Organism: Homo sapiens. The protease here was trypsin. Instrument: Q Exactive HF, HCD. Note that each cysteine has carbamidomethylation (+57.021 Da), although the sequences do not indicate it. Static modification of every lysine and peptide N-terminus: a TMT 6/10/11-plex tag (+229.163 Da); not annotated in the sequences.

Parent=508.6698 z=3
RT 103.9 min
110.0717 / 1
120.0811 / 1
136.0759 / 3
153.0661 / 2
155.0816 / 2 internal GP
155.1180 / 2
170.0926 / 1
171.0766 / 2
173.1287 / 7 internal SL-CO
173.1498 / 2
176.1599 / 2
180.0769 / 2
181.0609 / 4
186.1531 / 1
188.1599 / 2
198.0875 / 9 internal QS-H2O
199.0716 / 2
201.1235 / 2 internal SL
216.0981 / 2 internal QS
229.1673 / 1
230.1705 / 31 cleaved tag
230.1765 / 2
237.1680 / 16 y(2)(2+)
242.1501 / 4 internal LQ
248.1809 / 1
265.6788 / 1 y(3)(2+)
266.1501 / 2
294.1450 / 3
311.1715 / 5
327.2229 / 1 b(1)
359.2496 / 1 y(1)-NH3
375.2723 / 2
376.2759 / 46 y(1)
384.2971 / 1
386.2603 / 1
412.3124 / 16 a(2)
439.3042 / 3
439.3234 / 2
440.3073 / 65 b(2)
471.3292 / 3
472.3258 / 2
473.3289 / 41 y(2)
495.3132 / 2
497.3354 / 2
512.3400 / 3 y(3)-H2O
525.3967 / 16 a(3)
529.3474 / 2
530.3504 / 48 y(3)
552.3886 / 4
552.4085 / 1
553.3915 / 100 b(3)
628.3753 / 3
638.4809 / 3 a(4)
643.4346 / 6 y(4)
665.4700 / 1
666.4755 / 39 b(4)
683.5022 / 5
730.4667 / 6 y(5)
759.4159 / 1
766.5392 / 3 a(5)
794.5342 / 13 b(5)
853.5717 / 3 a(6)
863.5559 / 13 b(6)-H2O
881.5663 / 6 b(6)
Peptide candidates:
1) PLILQSLGPK (secure)
Mods: only the fixed ones; Elemental formula: C66[13C]8H128N14[15N]2O17; Precursor error: +1.5 ppm; Share of listed intensity explained: 87%; Cleavages seen: 9 of 9; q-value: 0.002; Precursor neutral mass: 1522.988 Da; Order not fixed by the main ion series: none